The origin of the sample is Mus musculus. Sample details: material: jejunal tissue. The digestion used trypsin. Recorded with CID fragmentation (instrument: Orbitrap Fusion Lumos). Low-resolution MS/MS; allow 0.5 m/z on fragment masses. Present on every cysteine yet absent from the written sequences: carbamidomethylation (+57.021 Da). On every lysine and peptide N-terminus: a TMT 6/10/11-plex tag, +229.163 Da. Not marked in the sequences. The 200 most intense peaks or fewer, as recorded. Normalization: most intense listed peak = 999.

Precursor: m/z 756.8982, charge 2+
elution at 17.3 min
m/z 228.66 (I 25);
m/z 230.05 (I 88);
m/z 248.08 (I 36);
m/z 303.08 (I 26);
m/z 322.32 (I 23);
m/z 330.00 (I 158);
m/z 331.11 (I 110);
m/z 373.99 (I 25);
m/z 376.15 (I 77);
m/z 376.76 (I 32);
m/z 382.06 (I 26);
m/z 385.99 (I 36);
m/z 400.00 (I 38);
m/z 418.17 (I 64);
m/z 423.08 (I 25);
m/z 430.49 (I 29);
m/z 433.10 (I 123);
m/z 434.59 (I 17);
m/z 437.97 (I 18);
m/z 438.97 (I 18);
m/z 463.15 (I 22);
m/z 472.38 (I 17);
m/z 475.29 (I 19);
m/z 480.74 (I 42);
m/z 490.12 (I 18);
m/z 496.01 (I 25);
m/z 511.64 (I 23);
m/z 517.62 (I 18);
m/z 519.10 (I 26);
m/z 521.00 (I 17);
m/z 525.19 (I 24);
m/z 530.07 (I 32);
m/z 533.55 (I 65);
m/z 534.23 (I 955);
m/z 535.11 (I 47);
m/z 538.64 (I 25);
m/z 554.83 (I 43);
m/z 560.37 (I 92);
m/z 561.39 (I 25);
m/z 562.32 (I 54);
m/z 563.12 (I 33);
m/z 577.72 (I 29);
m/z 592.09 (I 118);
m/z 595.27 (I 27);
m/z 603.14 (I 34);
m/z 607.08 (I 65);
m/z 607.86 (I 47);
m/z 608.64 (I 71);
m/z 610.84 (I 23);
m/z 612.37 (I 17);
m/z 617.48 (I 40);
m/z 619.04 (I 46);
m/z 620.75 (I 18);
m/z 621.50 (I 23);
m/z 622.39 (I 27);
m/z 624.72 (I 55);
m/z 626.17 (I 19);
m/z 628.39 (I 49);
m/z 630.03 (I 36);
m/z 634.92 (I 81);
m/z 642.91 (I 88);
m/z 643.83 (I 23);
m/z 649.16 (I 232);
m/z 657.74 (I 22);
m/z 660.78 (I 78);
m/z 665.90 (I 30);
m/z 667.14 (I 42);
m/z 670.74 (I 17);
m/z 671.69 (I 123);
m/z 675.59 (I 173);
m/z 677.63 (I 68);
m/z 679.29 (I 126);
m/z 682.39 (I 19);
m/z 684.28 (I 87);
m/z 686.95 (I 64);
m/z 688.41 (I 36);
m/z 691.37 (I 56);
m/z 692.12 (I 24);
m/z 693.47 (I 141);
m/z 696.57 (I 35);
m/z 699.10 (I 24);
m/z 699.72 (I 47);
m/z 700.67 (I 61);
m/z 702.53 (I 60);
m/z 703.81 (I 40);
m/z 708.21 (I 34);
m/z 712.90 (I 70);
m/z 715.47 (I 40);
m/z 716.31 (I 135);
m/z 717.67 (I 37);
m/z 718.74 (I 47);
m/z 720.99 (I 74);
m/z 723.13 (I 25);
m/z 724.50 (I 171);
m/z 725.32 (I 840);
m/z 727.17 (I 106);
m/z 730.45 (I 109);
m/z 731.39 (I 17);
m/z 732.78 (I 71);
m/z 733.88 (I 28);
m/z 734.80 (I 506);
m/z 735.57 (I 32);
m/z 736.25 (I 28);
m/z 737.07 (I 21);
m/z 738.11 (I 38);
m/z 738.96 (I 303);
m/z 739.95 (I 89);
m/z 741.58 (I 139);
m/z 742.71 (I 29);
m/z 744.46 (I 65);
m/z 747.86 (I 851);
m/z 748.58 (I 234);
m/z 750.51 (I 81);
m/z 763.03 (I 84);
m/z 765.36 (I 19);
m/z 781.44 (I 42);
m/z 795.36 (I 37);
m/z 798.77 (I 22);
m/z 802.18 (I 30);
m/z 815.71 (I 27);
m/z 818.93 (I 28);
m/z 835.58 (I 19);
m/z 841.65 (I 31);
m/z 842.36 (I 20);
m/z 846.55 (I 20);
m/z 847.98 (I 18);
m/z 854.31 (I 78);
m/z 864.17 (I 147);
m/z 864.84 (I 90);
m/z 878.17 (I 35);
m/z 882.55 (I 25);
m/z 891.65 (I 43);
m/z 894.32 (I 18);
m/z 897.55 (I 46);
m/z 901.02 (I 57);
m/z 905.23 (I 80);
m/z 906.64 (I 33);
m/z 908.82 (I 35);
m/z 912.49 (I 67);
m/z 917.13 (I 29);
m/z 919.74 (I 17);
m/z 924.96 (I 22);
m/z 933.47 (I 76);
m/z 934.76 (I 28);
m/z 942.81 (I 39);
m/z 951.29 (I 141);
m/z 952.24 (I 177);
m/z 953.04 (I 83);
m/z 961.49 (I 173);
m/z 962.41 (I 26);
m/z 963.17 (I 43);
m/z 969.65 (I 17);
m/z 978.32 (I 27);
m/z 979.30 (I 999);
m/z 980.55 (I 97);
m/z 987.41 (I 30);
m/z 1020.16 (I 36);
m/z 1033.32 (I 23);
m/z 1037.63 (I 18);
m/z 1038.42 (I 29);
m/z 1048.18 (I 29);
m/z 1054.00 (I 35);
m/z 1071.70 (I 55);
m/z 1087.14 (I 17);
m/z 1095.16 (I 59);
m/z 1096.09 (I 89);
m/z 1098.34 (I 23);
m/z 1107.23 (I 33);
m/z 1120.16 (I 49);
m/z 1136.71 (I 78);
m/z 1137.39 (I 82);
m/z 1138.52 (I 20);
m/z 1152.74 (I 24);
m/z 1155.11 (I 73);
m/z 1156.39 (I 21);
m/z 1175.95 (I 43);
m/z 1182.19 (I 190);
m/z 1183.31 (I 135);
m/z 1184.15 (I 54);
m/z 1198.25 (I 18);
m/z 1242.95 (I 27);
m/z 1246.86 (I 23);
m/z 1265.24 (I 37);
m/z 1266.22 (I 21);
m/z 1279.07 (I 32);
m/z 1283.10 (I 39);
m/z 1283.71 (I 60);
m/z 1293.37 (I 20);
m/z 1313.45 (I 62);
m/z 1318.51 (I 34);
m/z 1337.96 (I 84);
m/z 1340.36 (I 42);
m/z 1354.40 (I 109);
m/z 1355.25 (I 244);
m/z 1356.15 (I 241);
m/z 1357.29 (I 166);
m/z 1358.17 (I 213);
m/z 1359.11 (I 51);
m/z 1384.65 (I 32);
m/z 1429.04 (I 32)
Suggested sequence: TSGSSNTDTGK
Estimated confidence: very strong
Modified residues: only the fixed ones | Formula: C55[13C]8H107N15[15N]2O25 | Theoretical neutral mass: 1511.7833 Da | Intensity explained: 28% | Source protein: Non-selective voltage-gated ion channel VDAC2 (Vdac2, Q60930)
Identified fragments: 376.15 y1; 433.10 y2; 534.23 y3; 951.29 y7; 1038.42 y8; 1182.19 y10; 418.17 b2; 763.03 b6; 979.30 b8; 1137.39 b10; 400.00 b2-H2O; 303.08 a1; 649.16 y4 or b5; 864.17 b7 or y6; 747.86 precursor-H2O^2+; 535.11 y3 iso1; 1138.52 b10 iso1; 1183.31 y10 iso1